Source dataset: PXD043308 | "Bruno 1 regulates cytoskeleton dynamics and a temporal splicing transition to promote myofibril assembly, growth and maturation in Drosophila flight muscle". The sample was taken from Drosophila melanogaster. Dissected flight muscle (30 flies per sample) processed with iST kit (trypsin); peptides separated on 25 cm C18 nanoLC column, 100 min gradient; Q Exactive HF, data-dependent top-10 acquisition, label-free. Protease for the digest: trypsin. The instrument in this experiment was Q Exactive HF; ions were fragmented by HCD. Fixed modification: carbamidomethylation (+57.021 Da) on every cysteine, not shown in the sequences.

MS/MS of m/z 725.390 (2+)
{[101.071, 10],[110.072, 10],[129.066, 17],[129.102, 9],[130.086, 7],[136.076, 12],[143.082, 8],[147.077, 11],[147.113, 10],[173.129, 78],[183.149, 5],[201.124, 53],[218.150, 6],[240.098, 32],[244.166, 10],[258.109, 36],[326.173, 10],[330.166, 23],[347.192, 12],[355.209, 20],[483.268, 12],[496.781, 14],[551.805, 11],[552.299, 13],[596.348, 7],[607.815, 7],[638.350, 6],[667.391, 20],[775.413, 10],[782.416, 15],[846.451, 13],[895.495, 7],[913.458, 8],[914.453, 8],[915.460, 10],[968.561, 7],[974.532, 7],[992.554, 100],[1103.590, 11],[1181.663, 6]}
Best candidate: SLEQPLDALQHAK (high, 99%)
Formula: C63H104N18O21
Monoisotopic mass: 1448.7623 Da
From protein: Muscle-specific protein 300 kDa (Msp300, M9MRD1)
Protein's organism: Drosophila melanogaster
Precursor neutral mass: 1448.765 Da
Residues the ladder does not order: S1-L2
Assignments: y9 = 992.554, a2 = 173.129, b2 = 201.124, int. EQ = 258.109, int. EQ-H2O = 240.098, b3 = 330.166, y6 = 667.391, y3 = 355.209, y7 = 782.416, y9²⁺ = 496.781, y10-NH3²⁺ = 552.299, y4 = 483.268, y10-H2O²⁺ = 551.805, y10-NH3 = 1103.590, int. PLD = 326.173, imm. Q = 101.071, imm. H = 110.072, y1 = 147.113, y1-H2O = 129.102, b11-H2O²⁺ = 607.815, y5 = 596.348, y1-NH3 = 130.086, y8 = 895.495, y2 = 218.150, int. PLDALQ = 638.350